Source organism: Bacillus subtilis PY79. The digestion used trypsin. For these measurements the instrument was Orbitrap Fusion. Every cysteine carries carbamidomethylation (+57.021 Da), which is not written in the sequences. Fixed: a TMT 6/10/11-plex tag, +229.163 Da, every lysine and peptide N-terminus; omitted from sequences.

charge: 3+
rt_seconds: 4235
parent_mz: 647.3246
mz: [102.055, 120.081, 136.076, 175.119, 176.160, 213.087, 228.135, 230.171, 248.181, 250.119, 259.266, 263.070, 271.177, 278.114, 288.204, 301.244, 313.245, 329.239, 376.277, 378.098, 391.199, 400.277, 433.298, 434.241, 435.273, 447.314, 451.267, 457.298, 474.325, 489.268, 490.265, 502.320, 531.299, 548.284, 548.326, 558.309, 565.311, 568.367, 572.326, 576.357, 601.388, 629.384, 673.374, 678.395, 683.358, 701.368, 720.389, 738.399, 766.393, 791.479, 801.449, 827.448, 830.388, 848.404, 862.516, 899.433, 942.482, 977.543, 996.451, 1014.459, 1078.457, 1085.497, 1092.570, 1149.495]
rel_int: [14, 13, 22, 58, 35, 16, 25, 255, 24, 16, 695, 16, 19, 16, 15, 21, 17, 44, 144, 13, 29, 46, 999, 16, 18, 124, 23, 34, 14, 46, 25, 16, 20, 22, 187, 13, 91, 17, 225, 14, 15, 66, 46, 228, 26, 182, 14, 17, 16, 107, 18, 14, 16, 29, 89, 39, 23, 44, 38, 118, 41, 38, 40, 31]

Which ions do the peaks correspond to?
y1 (175.119); y2 (288.204); y3 (451.267); y4 (565.311); y5 (678.395); y6 (791.479); y7 (862.516); y8 (977.543); y9 (1092.570); b1 (329.239); b2 (400.277); b3 (457.298); b4 (572.326); b5 (701.368); b6 (848.404); b8 (1078.457); b9 (1149.495); y2-17 (271.177); y3-17 (434.241); y4-17 (548.284); b5-18 (683.358); b6-18 (830.388); b7-64 (899.433); b8-64 (1014.459); b9-64 (1085.497); a1 (301.244); a5 (673.374); int M[+15.9949]DD (378.098); int INY (391.199); Imm-E (102.055); Imm-Y (136.076); intact tag (230.171)

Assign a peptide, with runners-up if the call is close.
* VAGDEM[+15.9949]DDAIINYIR: very high

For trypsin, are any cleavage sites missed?
None were missed.

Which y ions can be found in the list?
y1, y2, y3, y4, y5, y6, y7, y8 and y9.

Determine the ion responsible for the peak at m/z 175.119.
Ion: y1. m/z: 175.119. Corresponds to the last residue (R), charge 1+.